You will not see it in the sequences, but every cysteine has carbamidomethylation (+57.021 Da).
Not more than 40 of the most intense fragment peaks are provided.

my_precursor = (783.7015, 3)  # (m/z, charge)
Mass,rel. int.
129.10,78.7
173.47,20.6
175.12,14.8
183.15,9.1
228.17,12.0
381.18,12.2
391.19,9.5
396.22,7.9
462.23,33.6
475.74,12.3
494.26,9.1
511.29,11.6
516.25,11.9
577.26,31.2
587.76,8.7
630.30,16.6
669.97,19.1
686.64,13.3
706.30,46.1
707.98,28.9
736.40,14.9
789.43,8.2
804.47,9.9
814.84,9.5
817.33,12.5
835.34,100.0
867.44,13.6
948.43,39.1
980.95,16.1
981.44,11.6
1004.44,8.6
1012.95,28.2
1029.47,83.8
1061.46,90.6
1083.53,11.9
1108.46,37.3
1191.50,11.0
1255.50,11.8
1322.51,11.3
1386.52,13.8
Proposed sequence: KVPPADLK[+114.0429]MM[+15.9949]CLEEDASER [60%] or KVPPADLK[+114.0429]M[+15.9949]MCLEEDASER [35%]
Localization is not certain.
Protein's organism: Mus musculus | Measured neutral mass: 2348.083 Da
Fragment matches, assuming the first: 175.12 = y(1); 228.17 = b(2); 381.18 = int(PPAD); 391.19 = y(3); 462.23 = y(4); 494.26 = int(PPADL); 577.26 = y(5); 706.30 = y(6); 707.98 = y(17)³⁺; 736.40 = int(PPADLK[+114.0429]); 814.84 = y(12)²⁺; 817.33 = y(7)-H2O; 835.34 = y(7); 948.43 = y(8); 1012.95 = y(16)²⁺; 1029.47 = y(17)-CH4SO²⁺; 1061.46 = y(17)²⁺; 1108.46 = y(9); 1191.50 = y(10)-CH4SO; 1255.50 = y(10); 1386.52 = y(11)

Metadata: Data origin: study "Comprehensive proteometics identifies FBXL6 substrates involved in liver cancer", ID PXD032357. The specimen is from Mus musculus. Conditions of this sample: material: liver tissue; health: hepatocellular carcinoma. The peptides result from digestion with trypsin. Precursors were fragmented using HCD; instrument: Orbitrap Fusion.